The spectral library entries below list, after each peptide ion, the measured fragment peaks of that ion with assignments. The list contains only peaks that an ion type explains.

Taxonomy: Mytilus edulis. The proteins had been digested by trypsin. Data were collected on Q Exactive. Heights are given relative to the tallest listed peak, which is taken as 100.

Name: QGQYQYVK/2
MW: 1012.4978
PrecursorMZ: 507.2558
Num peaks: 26
72.081 53 imm. V
84.045 69 imm. Q-NH3
84.081 71 imm. K-NH3
101.071 63 a1
129.102 62 y1-H2O
130.086 71 y1-NH3
136.075 96 imm. Y
147.113 100 y1
168.076 21 b2-H2O
169.060 42 b2-NH3
186.087 40 b2
246.180 40 y2
292.128 45 internal-QY
296.134 13 b3-H2O
297.118 71 b3-NH3
409.244 38 y3
455.190 11 internal-YQY
459.196 15 b4-H2O
460.184 15 b4-NH3
498.249 31 precursor-H2O^2
519.292 10 y4-H2O
520.277 30 y4-NH3
537.304 16 y4
587.253 48 b5-H2O
700.364 29 y5
750.320 32 b6-H2O
Confidence: high

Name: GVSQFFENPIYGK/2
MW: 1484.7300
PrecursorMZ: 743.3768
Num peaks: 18
120.081 58 imm. F
129.102 100 a2
130.086 17 y1-NH3
136.076 29 imm. Y
147.112 26 y1
157.097 30 b2
186.123 10 y2-H2O
204.134 40 y2
216.098 55 internal-SQ
244.092 10 internal-EN
277.117 11 internal-FE
363.164 11 internal-SQF
367.197 60 y3
577.333 51 y5
691.380 20 y6
820.419 33 y7
967.488 46 y8
1114.551 43 y9
Confidence: fairly high

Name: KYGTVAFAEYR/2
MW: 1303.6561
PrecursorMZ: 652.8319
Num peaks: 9
102.055 14 imm. E
120.080 45 imm. F
136.075 100 imm. Y
175.118 35 y1
338.181 35 y2
685.319 11 y5
756.357 61 y6
1013.502 90 y9
1176.569 66 y10
Confidence: fairly high